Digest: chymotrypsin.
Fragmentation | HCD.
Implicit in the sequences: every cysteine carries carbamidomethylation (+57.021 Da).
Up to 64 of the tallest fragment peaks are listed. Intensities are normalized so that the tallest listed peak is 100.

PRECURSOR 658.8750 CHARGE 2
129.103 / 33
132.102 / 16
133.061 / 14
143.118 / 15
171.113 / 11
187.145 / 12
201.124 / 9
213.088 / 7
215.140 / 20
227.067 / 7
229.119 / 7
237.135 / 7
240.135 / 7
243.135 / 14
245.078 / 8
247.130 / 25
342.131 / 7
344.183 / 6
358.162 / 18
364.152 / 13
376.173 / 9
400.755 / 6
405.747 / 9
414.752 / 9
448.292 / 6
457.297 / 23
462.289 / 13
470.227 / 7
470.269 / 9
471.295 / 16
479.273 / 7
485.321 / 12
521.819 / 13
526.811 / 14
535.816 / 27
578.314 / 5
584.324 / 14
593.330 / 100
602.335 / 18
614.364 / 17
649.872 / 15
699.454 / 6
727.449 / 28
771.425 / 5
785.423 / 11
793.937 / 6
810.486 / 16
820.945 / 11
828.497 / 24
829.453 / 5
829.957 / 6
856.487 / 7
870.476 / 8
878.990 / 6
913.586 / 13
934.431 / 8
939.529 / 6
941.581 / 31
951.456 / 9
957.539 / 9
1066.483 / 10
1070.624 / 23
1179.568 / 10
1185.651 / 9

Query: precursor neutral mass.
1315.735 Da, obtained as 2 × (m/z − 1.00728).

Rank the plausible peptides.
SRLKELTLEDL (0.99)

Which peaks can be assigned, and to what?
132.102 -> y1, 187.145 -> internal LT-28, 215.140 -> internal LT, 227.067 -> internal ED-18, 229.119 -> y2-18, 243.135 -> internal EL, 245.078 -> internal ED, 247.130 -> y2, 344.183 -> internal ELT, 358.162 -> y3-18, 376.173 -> y3, 405.747 -> b7-18^2+, 414.752 -> b7^2+, 462.289 -> b8-18^2+, 471.295 -> b8^2+, 485.321 -> b4, 526.811 -> b9-18^2+, 535.816 -> b9^2+, 584.324 -> b10-18^2+, 593.330 -> b10^2+, 614.364 -> b5, 649.872 -> prec-18^2+, 699.454 -> a6, 727.449 -> b6, 810.486 -> b7-18, 828.497 -> b7, 913.586 -> a8, 941.581 -> b8, 1070.624 -> b9, 1185.651 -> b10

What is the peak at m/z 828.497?
m/z 828.497, ion b7, the first 7 residues (SRLKELT), charge 1+.

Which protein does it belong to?
Monocyte differentiation antigen CD14 (CD14, P08571), residues 116 to 126.